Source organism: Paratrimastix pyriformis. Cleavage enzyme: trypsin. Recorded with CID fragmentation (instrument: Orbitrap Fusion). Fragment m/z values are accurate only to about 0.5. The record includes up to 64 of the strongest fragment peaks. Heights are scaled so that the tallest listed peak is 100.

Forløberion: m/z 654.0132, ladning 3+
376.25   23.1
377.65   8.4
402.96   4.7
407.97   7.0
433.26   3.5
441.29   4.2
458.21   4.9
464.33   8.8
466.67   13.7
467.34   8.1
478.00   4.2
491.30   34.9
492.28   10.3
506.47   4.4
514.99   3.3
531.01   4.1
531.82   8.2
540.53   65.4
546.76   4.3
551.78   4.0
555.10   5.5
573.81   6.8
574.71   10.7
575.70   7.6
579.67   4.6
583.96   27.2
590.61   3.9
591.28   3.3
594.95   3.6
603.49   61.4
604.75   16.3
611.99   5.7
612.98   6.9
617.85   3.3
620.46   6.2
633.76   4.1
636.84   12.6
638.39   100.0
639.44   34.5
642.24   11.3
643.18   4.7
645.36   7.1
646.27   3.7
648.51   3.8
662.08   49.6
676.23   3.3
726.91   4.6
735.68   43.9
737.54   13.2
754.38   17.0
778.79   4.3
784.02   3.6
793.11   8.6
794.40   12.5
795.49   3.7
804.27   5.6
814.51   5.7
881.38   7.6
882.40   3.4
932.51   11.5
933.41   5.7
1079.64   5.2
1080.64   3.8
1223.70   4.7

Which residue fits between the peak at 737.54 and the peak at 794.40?
The difference is 56.86, which corresponds to glycine (G), residue mass 57.02.

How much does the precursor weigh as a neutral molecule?
1959.018 Da. Working: subtract the proton mass 1.00728 from the m/z, then multiply by 3.

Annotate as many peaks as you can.
376.25: y1 | 441.29: y6++ | 464.33: b2 | 466.67: b6++ | 491.30: y2 | 492.28: y2 M+1 | 514.99: y7++ | 540.53: b7++ | 574.71: b8-H2O++ | 583.96: b8++ | 603.49: b9-H2O++ | 620.46: y3-H2O | 638.39: y3 | 639.44: y3 M+1 | 662.08: b10++ | 735.68: b11++ | 737.54: y4 | 793.11: b12++ | 794.40: y5 | 795.49: y5 M+1 | 932.51: b6 | 933.41: b6 M+1 | 1079.64: b7 | 1080.64: b7 M+1 | 1223.70: b9

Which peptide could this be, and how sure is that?
(+229.16)-SFPDQQFSGVFDK(+229.16) (high, 99%)

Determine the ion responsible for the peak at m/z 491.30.
The signal at m/z 491.30 is annotated y2: the last 2 residues (DK), charge 1+.

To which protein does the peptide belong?
Methyltransferase type 11 domain-containing protein (PAPYR_6439, A0ABQ8UF84), residues 101 to 113.